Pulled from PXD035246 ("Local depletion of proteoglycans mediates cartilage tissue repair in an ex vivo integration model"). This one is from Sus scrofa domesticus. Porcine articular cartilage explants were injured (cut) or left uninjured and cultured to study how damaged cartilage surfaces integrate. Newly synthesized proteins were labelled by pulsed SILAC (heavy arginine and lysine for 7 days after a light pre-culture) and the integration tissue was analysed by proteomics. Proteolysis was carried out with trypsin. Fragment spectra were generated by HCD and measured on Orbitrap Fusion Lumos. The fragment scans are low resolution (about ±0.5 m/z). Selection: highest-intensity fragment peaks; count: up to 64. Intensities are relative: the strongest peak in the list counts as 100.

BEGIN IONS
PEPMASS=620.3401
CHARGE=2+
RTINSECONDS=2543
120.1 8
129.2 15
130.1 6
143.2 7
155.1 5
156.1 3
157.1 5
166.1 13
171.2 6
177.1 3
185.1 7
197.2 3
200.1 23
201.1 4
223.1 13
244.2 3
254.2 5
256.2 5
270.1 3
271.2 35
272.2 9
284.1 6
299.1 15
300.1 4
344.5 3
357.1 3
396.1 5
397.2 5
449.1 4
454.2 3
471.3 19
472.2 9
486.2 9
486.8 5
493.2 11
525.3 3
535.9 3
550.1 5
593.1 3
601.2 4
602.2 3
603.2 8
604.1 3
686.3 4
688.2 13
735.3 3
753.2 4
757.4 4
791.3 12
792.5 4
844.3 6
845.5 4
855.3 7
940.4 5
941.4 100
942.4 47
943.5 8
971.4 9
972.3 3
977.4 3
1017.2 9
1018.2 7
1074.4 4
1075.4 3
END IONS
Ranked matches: {"AAGVPSATITWR[Label:13C(6)15N(4)]": 0.99}
Modified residues: a heavy SILAC label on R12; Monoisotopic mass: 1238.6647 Da; Bonds covered: 7 of 11; Neutral mass: 1238.666 Da
Assigned peaks:
143.2	b2
185.1	y1
200.1	b3
271.2	a4
299.1	b4
396.1	b5
454.2	y3-H2O
471.3	y8++
686.3	y5
757.4	y6
844.3	y7
845.5	y7 13C
941.4	y8
942.4	y8 13C